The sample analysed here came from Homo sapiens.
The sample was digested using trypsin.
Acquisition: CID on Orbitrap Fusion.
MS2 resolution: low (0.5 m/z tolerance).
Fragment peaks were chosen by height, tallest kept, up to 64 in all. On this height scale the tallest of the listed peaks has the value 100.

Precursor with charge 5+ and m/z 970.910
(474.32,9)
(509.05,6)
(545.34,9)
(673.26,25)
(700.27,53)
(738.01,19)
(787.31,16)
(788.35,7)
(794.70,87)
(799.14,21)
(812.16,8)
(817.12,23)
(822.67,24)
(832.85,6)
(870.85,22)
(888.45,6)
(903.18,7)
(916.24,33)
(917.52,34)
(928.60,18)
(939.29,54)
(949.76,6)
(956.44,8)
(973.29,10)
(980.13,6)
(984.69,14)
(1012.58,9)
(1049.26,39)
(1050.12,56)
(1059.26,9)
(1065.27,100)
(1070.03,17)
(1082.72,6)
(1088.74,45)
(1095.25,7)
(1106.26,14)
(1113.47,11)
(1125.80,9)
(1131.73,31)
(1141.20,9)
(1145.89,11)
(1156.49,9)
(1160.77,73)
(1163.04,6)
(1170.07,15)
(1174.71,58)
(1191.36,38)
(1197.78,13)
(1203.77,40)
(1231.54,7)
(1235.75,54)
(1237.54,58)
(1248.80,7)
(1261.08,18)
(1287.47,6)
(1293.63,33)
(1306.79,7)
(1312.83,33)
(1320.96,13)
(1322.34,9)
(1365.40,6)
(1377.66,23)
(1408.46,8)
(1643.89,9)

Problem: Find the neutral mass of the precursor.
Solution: That works out to 4849.514 Da: (m/z − 1.00728) × 5.

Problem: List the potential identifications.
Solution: [TMT6plex]-DEAQNEGPATESEAPLK[TMT6plex]EDGLLPK[TMT6plex]PLSSGGEEEEK[TMT6plex]PR - very strong, 99%

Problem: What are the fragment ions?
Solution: y6++ = 509.05, y13 = 1643.89, y13++ = 822.67, y16++ = 1106.26, y18++ = 1191.36, y18+++ = 794.70, y19++ = 1248.80, y19+++ = 832.85, y23+++ = 1065.27, y24+++ = 1088.74, y25+++ = 1131.73, y26+++ = 1160.77, y27+++ = 1203.77, y28+++ = 1237.54, y29+++ = 1261.08, y30+++ = 1293.63, b2 = 474.32, b3 = 545.34, b4 = 673.26, b5 = 787.31, b6 = 916.24, b7 = 973.29, b19++ = 1235.75, b21++ = 1320.96, b22++ = 1377.66, b24+++ = 1070.03, b32+++ = 1322.34, b7-NH3 = 956.44, a6 = 888.45, b17++ or a9 = 1113.47, y31+++ or y20++ = 1312.83, b5 iso1 = 788.35